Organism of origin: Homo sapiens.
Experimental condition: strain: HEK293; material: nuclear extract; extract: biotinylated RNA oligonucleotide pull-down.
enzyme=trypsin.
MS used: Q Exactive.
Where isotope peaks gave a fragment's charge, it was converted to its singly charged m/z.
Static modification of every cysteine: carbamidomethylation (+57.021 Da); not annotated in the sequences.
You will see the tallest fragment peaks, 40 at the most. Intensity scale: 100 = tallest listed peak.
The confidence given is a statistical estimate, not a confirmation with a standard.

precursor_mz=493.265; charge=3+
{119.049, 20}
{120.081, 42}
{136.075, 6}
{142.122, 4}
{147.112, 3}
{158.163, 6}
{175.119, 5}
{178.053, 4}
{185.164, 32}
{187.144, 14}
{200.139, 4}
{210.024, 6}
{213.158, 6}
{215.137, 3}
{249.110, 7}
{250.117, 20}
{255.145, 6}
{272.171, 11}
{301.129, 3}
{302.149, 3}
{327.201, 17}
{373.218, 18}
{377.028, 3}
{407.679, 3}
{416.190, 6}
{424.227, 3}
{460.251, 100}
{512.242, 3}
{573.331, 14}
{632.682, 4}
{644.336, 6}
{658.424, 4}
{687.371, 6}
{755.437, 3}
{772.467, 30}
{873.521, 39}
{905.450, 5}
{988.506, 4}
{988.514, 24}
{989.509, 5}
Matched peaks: 460.251 y4, 120.081 F immonium, 185.164 a2, 988.514 y9, 373.218 y3, 327.201 b3, 573.331 y5, 272.171 y2, 136.075 Y immonium, 416.190 internal-PGFN, 687.371 y6, 213.158 b2, 255.145 y2-17, 644.336 b6, 989.509 y9 M+1, 905.450 b8, 175.119 y1, 302.149 internal-PGF
Top hit: LVNYPGFNISTPR
ID confidence: very strong
Lower-ranked matches: none found
Formula: C68H104N18O19 | Share of listed intensity explained: 62% | Bonds covered: 10 of 12 | From protein: Zinc finger CCHC domain-containing protein 8 (ZCCHC8, Q6NZY4) | Taxon: Homo sapiens | Residues whose order the peaks leave open: L1-V2, P5-G6